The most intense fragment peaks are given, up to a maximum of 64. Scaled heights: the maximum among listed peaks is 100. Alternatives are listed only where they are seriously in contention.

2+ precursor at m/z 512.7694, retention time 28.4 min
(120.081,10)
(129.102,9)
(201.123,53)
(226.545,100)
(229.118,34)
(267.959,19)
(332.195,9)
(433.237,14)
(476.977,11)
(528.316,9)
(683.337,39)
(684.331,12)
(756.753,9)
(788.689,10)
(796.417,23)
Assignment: VEISYTNAK (0.99)
Elemental formula: C45H73N11O16
Theoretical neutral mass: 1023.5237 Da
Precursor mass error: +0.6 ppm
Bond coverage: 4 of 8
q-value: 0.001
Protein's organism: Fervidobacterium changbaicum
Precursor neutral mass: 1023.524 Da
Order not shown by the fragments: V1-E2, S4-Y5, N7-K9
Ions assigned: 332.195 -> y3; 433.237 -> y4; 683.337 -> y6; 796.417 -> y7; 229.118 -> b2; 129.102 -> y1-H2O; 201.123 -> a2

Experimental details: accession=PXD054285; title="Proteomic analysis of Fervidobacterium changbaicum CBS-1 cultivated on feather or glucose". The analysed material came from Fervidobacterium changbaicum. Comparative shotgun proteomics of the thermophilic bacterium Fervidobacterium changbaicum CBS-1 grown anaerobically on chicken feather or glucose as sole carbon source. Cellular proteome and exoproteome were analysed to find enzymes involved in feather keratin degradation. Recorded for this sample: strain: CBS-1; genome: CP026721. The peptides come from proteins digested with trypsin. Source instrument: Orbitrap Exploris 480.